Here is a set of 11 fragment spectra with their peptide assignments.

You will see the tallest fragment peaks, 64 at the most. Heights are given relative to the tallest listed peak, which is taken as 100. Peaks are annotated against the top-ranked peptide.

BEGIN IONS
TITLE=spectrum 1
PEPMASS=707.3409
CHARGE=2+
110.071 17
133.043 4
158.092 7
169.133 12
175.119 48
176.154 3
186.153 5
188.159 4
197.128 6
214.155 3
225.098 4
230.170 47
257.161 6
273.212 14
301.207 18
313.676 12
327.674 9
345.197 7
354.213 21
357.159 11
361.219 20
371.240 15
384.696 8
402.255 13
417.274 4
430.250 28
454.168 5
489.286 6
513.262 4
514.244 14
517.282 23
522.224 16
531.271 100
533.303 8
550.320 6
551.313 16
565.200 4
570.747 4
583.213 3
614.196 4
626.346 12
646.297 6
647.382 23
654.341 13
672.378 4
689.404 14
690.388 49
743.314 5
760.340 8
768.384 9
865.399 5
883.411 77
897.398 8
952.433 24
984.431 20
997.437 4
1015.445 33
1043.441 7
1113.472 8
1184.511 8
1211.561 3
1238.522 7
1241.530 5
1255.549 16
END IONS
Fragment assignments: {"175.119": "y1 +R", "371.240": "y3 +PV", "531.271": "y4 +C(+57.02)", "646.297": "y5 +D", "760.340": "y6 +N", "897.398": "y7 +H", "984.431": "y8 +S", "1113.472": "y9 +E", "301.207": "b1 +(+229.16)-A", "430.250": "b2 +E", "517.282": "b3 +S", "654.341": "b4 +H", "768.384": "b5 +N", "384.696": "b5++", "883.411": "b6 +D", "1043.441": "b7 +C(+57.02)", "522.224": "b7++", "570.747": "b8++ +P", "158.092": "y1-NH3", "257.161": "y2-NH3", "354.213": "y3-NH3", "513.262": "y4-H2O", "514.244": "y4-NH3", "743.314": "y6-NH3", "865.399": "b6-H2O", "273.212": "a1", "402.255": "a2", "489.286": "a3", "626.346": "a4", "1015.445": "a7", "169.133": "internal PV-CO", "197.128": "internal PV", "225.098": "internal SH", "357.159": "internal C(+57.02)PV", "454.168": "internal SHND", "110.071": "imm(H)", "133.043": "imm(C(cam))", "230.170": "tag ion"}
Likeliest peptide: (+229.16)-AESHNDC(+57.02)PVR (very strong, 99%)
Modifications: a TMT 6/10/11-plex tag on the N-terminus and carbamidomethylation on C7
Elemental formula: C54[13C]4H93N18[15N]O20S

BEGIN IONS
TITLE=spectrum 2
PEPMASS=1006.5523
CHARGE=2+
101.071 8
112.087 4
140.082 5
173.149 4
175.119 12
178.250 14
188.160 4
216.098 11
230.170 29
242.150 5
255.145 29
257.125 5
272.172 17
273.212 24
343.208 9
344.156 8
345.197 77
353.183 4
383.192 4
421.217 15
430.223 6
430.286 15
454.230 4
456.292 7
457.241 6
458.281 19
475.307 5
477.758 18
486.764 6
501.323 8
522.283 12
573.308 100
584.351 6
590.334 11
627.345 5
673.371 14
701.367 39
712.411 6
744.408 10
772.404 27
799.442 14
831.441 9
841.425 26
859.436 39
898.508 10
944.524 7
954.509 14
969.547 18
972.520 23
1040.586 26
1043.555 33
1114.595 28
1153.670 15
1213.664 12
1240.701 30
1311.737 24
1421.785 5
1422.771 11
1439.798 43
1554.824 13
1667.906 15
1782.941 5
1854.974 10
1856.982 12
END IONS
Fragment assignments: {"175.119": "y1 +R", "272.172": "y2 +P", "343.208": "y3 +A", "456.292": "y4 +L", "584.351": "y5 +Q", "712.411": "y6 +Q", "799.442": "y7 +S", "898.508": "y8 +V", "969.547": "y9 +A", "1040.586": "y10 +A", "1153.670": "y11 +L", "1240.701": "y12 +S", "1311.737": "y13 +A", "1439.798": "y14 +Q", "1554.824": "y15 +D", "1667.906": "y16 +L", "345.197": "b1 +(+229.16)-D", "458.281": "b2 +L", "573.308": "b3 +D", "701.367": "b4 +Q", "772.404": "b5 +A", "859.436": "b6 +S", "972.520": "b7 +L", "1043.555": "b8 +A", "1114.595": "b9 +A", "1213.664": "b10 +V", "255.145": "y2-NH3", "1421.785": "y14-H2O", "1422.771": "y14-NH3", "841.425": "b6-H2O", "954.509": "b7-H2O", "430.286": "a2", "673.371": "a4", "744.408": "a5", "831.441": "a6", "944.524": "a7", "216.098": "internal SQ", "242.150": "internal QL", "257.125": "internal QQ", "344.156": "internal SQQ", "457.241": "internal SQQL", "101.071": "imm(Q)", "112.087": "imm(R-NH3)", "230.170": "tag ion"}
Likeliest peptide: (+229.16)-DLDQASLAAVSQQLAPR (very strong, 99%)
Modifications: a TMT 6/10/11-plex tag on the N-terminus
Elemental formula: C83[13C]4H147N24[15N]O29

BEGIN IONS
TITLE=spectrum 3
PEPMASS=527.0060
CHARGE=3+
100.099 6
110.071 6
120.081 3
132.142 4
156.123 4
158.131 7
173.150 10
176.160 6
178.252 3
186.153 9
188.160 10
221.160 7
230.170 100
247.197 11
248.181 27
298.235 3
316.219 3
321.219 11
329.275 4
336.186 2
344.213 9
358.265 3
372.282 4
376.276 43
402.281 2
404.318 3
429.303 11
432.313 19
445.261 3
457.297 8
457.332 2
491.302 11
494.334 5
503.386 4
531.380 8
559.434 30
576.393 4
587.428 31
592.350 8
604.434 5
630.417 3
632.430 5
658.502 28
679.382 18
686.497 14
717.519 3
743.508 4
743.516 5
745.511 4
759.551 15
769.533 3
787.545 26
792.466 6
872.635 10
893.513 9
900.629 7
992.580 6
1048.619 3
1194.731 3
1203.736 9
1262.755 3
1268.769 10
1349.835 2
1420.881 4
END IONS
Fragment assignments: {"376.276": "y1 +K(+229.16)", "491.302": "y2 +D", "592.350": "y3 +T", "679.382": "y4 +S", "792.466": "y5 +L", "893.513": "y6 +T", "992.580": "y7 +V", "587.428": "b1 +(+229.16)-K(+229.16)", "686.497": "b2 +V", "787.545": "b3 +T", "900.629": "b4 +L", "494.334": "b5++ +S", "1203.736": "b7 +TD", "358.265": "y1-H2O", "769.533": "b3-H2O", "559.434": "a1", "658.502": "a2", "759.551": "a3", "872.635": "a4", "230.170": "tag ion"}
Likeliest peptide: (+229.16)-K(+229.16)VTLSTDK(+229.16) (very strong, 99%)
Modifications: a TMT 6/10/11-plex tag on the N-terminus, a TMT 6/10/11-plex tag on K1 and a TMT 6/10/11-plex tag on K8
Elemental formula: C62[13C]12H130N13[15N]3O20

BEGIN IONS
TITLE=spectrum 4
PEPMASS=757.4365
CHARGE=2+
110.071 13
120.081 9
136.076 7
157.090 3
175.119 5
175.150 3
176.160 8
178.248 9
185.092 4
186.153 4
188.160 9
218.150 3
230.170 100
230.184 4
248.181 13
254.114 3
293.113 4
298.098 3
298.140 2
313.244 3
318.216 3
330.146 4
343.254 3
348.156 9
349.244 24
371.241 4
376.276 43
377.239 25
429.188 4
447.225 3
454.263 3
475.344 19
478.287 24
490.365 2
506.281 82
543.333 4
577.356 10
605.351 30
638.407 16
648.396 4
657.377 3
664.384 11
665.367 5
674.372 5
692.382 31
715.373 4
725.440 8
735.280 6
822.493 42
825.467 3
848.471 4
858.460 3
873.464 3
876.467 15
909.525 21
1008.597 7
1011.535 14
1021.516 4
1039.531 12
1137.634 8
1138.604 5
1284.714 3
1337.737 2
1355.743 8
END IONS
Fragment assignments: {"376.276": "y1 +K(+229.16)", "475.344": "y2 +V", "638.407": "y3 +Y", "725.440": "y4 +S", "822.493": "y5 +P", "909.525": "y6 +S", "1008.597": "y7 +V", "1137.634": "y8 +E", "377.239": "b1 +(+229.16)-F", "506.281": "b2 +E", "605.351": "b3 +V", "692.382": "b4 +S", "876.467": "b6 +PS", "1039.531": "b7 +Y", "1138.604": "b8 +V", "674.372": "b4-H2O", "858.460": "b6-H2O", "1021.516": "b7-H2O", "349.244": "a1", "478.287": "a2", "577.356": "a3", "664.384": "a4", "848.471": "a6", "1011.535": "a7", "185.092": "internal SP", "330.146": "internal PSY-H2O", "348.156": "internal PSY", "447.225": "internal PSYV", "120.081": "imm(F)", "136.076": "imm(Y)", "230.170": "tag ion"}
Likeliest peptide: (+229.16)-FEVSPSYVK(+229.16) (very strong, 99%)
Modifications: a TMT 6/10/11-plex tag on the N-terminus and a TMT 6/10/11-plex tag on K9
Elemental formula: C66[13C]8H114N12[15N]2O19

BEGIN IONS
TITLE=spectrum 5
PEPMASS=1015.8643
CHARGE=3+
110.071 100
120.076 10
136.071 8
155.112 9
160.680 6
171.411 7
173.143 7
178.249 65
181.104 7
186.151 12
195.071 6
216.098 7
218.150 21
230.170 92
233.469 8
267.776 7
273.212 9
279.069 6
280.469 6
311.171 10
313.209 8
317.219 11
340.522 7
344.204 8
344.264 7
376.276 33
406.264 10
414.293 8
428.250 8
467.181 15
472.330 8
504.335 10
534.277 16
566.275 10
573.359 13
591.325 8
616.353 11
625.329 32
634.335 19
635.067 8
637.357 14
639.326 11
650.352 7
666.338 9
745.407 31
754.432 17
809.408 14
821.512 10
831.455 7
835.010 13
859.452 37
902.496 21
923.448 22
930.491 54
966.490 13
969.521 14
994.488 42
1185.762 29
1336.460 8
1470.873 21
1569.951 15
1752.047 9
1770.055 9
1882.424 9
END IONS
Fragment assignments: {"376.276": "y1 +K(+229.16)", "504.335": "y2 +Q", "754.432": "y4 +SY", "969.521": "y6 +SQ", "637.357": "b3 +(+229.16)-M(+15.99)FL", "809.408": "b5 +GD", "923.448": "b6 +N", "994.488": "b7 +A", "566.275": "b8++ +H", "666.338": "b10++ +LS", "573.359": "b3-CH4SO", "745.407": "b5-CH4SO", "859.452": "b6-CH4SO", "930.491": "b7-CH4SO", "966.490": "a7", "428.250": "internal SIIN", "110.071": "imm(H)", "230.170": "tag ion"}
Likeliest peptide: (+229.16)-M(+15.99)FLGDNAHLSIINEYLSQSYQK(+229.16) (strong, 90%)
Modifications: a TMT 6/10/11-plex tag on the N-terminus, oxidation on M1 and a TMT 6/10/11-plex tag on K22
Elemental formula: C131[13C]8H215N31[15N]2O41S

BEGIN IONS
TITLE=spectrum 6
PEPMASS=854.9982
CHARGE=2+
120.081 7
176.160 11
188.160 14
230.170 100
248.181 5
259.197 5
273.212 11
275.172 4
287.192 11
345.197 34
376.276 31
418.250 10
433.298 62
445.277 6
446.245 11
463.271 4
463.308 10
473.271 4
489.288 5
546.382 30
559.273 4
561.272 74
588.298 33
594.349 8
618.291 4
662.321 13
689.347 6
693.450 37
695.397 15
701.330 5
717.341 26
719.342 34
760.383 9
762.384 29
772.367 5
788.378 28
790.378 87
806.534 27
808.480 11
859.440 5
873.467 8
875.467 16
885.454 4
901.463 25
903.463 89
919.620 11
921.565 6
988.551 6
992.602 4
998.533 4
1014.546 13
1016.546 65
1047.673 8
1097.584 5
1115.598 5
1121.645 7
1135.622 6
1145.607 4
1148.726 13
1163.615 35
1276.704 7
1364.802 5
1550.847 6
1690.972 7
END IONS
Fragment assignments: {"376.276": "y1 +K(+229.16)", "433.298": "y2 +G", "546.382": "y3 +I", "693.450": "y4 +F", "806.534": "y5 +L", "919.620": "y6 +L", "1047.673": "y8 +GA", "1148.726": "y9 +T", "1364.802": "y11 +TD", "345.197": "b1 +(+229.16)-D", "446.245": "b2 +T", "561.272": "b3 +D", "662.321": "b4 +T", "719.342": "b5 +G", "790.378": "b6 +A", "903.463": "b7 +L", "1016.546": "b8 +L", "1163.615": "b9 +F", "1276.704": "b10 +I", "701.330": "b5-H2O", "772.367": "b6-H2O", "885.454": "b7-H2O", "998.533": "b8-H2O", "1145.607": "b9-H2O", "418.250": "a2", "762.384": "a6", "875.467": "a7", "988.551": "a8", "1135.622": "a9", "120.081": "imm(F)", "230.170": "tag ion"}
Likeliest peptide: (+229.16)-DTDTGALLFIGK(+229.16) (very strong, 99%)
Modifications: a TMT 6/10/11-plex tag on the N-terminus and a TMT 6/10/11-plex tag on K12
Elemental formula: C72[13C]8H131N15[15N]2O23

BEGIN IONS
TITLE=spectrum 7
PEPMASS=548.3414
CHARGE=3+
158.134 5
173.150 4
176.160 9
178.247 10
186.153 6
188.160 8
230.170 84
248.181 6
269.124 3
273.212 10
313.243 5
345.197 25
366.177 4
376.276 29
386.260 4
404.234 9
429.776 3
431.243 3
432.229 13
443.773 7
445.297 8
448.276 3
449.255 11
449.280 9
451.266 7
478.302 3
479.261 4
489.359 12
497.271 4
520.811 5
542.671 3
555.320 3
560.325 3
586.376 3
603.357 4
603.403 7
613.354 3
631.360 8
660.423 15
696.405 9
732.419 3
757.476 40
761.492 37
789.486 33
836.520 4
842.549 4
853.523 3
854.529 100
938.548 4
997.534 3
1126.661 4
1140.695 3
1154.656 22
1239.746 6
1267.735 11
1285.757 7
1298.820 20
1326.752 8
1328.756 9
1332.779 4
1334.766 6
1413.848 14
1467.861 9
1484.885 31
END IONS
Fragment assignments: {"376.276": "y1 +K(+229.16)", "489.359": "y2 +L", "603.403": "y3 +N", "660.423": "y4 +G", "757.476": "y5 +P", "854.529": "y6 +P", "1298.820": "y8 +SK(+229.16)", "345.197": "b1 +(+229.16)-D", "432.229": "b2 +S", "789.486": "b3 +K(+229.16)", "443.773": "b4++ +P", "520.811": "b6++ +PG", "1154.656": "b7 +N", "1267.735": "b8 +L", "586.376": "y3-NH3", "404.234": "a2", "761.492": "a3", "1126.661": "a7", "1239.746": "a8", "542.671": "prec-NH3+++", "269.124": "internal PGN", "366.177": "internal PPGN", "445.297": "internal SK(+229.16)", "479.261": "internal PPGNL", "230.170": "tag ion"}
Likeliest peptide: (+229.16)-DSK(+229.16)PPGNLK(+229.16) (very strong, 99%)
Modifications: a TMT 6/10/11-plex tag on the N-terminus, a TMT 6/10/11-plex tag on K3 and a TMT 6/10/11-plex tag on K9
Elemental formula: C65[13C]12H130N15[15N]3O20

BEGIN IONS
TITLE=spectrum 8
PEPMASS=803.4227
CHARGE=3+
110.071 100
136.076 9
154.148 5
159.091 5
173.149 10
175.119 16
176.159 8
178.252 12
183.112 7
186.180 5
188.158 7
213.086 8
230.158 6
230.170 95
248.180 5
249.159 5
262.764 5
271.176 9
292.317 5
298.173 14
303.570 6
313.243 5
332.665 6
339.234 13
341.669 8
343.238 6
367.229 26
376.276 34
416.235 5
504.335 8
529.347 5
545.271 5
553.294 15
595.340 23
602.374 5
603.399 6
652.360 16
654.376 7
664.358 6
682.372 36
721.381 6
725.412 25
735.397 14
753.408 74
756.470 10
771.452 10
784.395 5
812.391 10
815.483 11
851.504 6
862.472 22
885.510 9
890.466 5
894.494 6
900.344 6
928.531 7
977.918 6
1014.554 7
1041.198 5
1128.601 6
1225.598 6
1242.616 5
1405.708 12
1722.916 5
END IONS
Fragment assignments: {"175.119": "y1 +R", "529.347": "y5", "756.470": "y7 +QV", "885.510": "y8 +E", "1014.554": "y9 +E", "1128.601": "y10 +N", "1405.708": "y12 +YN", "367.229": "b1 +(+229.16)-H", "595.340": "b3 +ID", "298.173": "b3++", "682.372": "b4 +S", "753.408": "b5 +A", "890.466": "b6 +H", "271.176": "y2-NH3", "664.358": "b4-H2O", "735.397": "b5-H2O", "339.234": "a1", "654.376": "a4", "725.412": "a5", "862.472": "a6", "110.071": "imm(H)", "136.076": "imm(Y)", "230.170": "tag ion"}
Likeliest peptide: (+229.16)-HIDSAHLYNNEEQVGLAIR (very strong, 99%)
Modifications: a TMT 6/10/11-plex tag on the N-terminus
Elemental formula: C102[13C]4H167N30[15N]O33

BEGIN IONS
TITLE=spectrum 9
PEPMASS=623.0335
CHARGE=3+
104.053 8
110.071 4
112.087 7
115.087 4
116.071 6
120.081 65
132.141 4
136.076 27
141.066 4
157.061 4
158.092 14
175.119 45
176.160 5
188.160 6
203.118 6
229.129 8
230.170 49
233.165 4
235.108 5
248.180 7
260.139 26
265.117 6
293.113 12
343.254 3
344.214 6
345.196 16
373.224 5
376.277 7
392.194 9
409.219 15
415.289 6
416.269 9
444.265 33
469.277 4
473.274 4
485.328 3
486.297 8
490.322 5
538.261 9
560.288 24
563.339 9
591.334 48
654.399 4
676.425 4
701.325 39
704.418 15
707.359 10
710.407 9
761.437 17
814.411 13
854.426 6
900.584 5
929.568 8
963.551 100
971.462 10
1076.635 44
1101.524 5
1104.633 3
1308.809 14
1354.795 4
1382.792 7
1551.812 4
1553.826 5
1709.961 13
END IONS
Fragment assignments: {"175.119": "y1 +R", "900.584": "y6", "654.399": "y9++ +FFI", "344.214": "b1 +(+229.16)-N", "560.288": "b3 +TD", "707.359": "b4 +F", "854.426": "b5 +F", "158.092": "y1-NH3", "469.277": "y4-NH3", "112.087": "imm(R-NH3)", "120.081": "imm(F)", "230.170": "tag ion"}
Likeliest peptide: (+229.16)-NTDFFIGK(+229.16)PTLR (very strong, 99%)
Modifications: a TMT 6/10/11-plex tag on the N-terminus and a TMT 6/10/11-plex tag on K8
Elemental formula: C81[13C]8H141N19[15N]2O22

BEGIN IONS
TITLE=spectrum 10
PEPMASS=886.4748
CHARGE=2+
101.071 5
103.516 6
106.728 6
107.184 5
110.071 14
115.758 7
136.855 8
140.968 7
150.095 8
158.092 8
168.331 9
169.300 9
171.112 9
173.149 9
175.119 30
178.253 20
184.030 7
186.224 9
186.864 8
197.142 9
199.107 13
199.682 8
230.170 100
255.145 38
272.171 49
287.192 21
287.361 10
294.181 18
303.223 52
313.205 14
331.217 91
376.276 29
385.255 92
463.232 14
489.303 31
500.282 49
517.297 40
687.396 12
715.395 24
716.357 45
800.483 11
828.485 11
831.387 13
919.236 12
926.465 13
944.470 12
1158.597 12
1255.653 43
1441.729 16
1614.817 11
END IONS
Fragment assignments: {"175.119": "y1 +R", "272.171": "y2 +P", "385.255": "y3 +L", "500.282": "y4 +D", "716.357": "y6 +TD", "831.387": "y7 +D", "944.470": "y8 +I", "1158.597": "y10 +TI", "1255.653": "y11 +P", "1441.729": "y12 +W", "331.217": "b1 +(+229.16)-T", "517.297": "b2 +W", "715.395": "b4 +PT", "828.485": "b5 +I", "158.092": "y1-NH3", "255.145": "y2-NH3", "926.465": "y8-H2O", "303.223": "a1", "489.303": "a2", "800.483": "a5", "171.112": "internal PT-CO", "199.107": "internal PT", "230.170": "tag ion"}
Likeliest peptide: (+229.16)-TWPTIIDTDDLPR (very strong, 99%)
Modifications: a TMT 6/10/11-plex tag on the N-terminus
Elemental formula: C77[13C]4H127N18[15N]O25

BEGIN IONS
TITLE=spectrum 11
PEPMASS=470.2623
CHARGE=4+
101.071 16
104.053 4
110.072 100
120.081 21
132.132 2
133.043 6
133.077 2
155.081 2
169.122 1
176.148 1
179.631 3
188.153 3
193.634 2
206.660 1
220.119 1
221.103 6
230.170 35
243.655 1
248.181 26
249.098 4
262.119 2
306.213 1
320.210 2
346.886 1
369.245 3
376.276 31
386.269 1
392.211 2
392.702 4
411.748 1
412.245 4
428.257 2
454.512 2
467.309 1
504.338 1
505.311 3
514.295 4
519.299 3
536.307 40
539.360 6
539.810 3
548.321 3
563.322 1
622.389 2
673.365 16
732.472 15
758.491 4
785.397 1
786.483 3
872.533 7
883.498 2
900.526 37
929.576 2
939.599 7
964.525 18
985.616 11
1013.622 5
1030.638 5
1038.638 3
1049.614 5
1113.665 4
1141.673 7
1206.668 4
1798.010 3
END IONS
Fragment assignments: {"376.276": "y1 +K(+229.16)", "536.307": "y2 +C(+57.02)", "673.365": "y3 +H", "386.269": "b1 +(+229.16)-R", "964.525": "b6", "392.702": "y4-NH3++", "786.483": "b5-CH4SO", "900.526": "b6-CH4SO", "1141.673": "b8-CH4SO", "262.119": "internal FN", "101.071": "imm(Q)", "104.053": "imm(M)", "110.072": "imm(H)", "120.081": "imm(F)", "133.043": "imm(C(cam))", "230.170": "tag ion"}
Likeliest peptide: (+229.16)-RLGM(+15.99)FNIQHC(+57.02)K(+229.16) (strong, 95%)
Modifications: a TMT 6/10/11-plex tag on the N-terminus, oxidation on M4, carbamidomethylation on C10 and a TMT 6/10/11-plex tag on K11
Elemental formula: C76[13C]8H138N22[15N]2O20S2

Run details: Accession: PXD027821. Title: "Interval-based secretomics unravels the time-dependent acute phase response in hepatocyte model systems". The specimen is from Homo sapiens. Secretomes dried, processed by SP3, digested with trypsin/LysC, TMT-labelled, pooled, high-pH reversed-phase fractionated into 8 fractions; nanoLC C18 50 cm, DDA on Q Exactive Plus or Orbitrap Fusion Lumos. Digestion protease: trypsin.